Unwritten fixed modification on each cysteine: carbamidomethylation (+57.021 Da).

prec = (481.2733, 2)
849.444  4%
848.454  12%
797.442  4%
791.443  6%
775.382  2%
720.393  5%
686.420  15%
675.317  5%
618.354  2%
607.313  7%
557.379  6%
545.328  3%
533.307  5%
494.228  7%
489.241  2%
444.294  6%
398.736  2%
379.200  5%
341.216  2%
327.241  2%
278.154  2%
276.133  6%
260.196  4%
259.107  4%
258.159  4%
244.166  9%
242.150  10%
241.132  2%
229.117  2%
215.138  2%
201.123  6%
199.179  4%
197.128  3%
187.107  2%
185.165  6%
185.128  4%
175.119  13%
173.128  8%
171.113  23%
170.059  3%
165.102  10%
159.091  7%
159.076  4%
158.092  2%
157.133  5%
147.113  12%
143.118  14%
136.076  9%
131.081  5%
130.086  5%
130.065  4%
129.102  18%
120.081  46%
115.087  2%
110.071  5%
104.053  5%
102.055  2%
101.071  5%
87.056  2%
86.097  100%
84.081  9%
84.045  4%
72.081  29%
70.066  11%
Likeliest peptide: LGALLDTMK (firm, 99%)
Elemental formula: C42H76N10O13S
Calculated monoisotopic mass: 960.5314 Da
Backbone bonds with an ion: 8 of 8
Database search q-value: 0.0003
Explained peaks:
84.081,immonium K-17
86.097,immonium L/I
104.053,immonium M
129.102,y1-18
130.086,y1-17
143.118,a2
147.113,y1
171.113,b2
242.150,b3
278.154,y2
379.200,y3
494.228,y4
607.313,y5
720.393,y6
848.454,y8

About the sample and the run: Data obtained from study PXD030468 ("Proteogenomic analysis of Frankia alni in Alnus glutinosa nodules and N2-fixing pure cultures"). Experimental condition: organism: Frankia alni; strain: ACN14a. Proteolysis: trypsin. Instrument: Q Exactive HF.